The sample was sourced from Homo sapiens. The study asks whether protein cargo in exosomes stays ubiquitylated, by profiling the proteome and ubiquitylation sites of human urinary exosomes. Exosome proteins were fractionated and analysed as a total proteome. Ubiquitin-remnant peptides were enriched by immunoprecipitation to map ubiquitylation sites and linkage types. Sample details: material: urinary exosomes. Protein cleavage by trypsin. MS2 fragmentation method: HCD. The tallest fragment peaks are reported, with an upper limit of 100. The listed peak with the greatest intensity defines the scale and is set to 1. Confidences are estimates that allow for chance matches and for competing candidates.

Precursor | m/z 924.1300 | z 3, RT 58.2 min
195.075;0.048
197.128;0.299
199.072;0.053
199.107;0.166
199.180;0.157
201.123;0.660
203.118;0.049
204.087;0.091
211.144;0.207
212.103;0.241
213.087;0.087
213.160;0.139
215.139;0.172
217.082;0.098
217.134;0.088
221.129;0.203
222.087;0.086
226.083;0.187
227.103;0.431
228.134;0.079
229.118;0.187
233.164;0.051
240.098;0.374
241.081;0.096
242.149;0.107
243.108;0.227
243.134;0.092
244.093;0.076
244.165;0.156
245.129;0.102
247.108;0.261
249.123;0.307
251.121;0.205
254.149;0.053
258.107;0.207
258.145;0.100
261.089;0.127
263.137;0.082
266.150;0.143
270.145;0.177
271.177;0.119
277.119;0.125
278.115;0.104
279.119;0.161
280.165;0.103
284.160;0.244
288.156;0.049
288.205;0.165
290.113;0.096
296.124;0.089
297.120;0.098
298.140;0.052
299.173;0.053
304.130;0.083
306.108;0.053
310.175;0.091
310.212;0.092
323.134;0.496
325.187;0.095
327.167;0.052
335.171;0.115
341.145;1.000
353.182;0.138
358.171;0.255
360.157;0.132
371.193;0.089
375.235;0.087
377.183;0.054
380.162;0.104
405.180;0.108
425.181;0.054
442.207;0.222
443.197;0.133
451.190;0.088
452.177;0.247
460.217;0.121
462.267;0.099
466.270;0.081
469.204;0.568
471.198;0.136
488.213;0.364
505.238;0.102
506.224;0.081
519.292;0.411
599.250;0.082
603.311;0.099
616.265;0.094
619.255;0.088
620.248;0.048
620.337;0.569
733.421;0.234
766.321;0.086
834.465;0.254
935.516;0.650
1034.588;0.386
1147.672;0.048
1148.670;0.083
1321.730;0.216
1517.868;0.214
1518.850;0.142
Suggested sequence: EQTFMFPENQPVSSLVTTITGSSLR with an M+1 precursor
Confidence: very likely
Calculated mass: 2768.3691 Da; Explained intensity: 44%; Backbone bonds with an ion: 14 of 24; Protein: Protocadherin Fat 4 (FAT4, Q6V0I7); Location: 2571-2595; Species: Homo sapiens; Stretches of unproven order: E1-Q2, T3-F4, M5-Q10, P11-V12, L24-R25
Assignments: y2 at 288.205, y3 at 375.235, y4 at 462.267, y5 at 519.292, y6 at 620.337, y7 at 733.421, y8 at 834.465, y9 at 935.516, y10 at 1034.588, y11 at 1147.672, y13 at 1321.730, y15 at 1517.868, b2 at 258.107, b4 at 506.224, y2-NH3 at 271.177, y6-NH3 at 603.311, b2-H2O at 240.098, b2-NH3 at 241.081, b3-H2O at 341.145, b4-H2O at 488.213, b5-H2O at 619.255, b5-NH3 at 620.248, b6-H2O at 766.321, internal-PVS-H2O at 266.150, internal-SSL-H2O at 270.145, internal-PVS at 284.160, internal-SSL at 288.156, internal-QPV at 325.187, internal-PVSS at 371.193, internal-QTF at 377.183, internal-TFM at 380.162, internal-PENQ at 469.204, y11 13C at 1148.670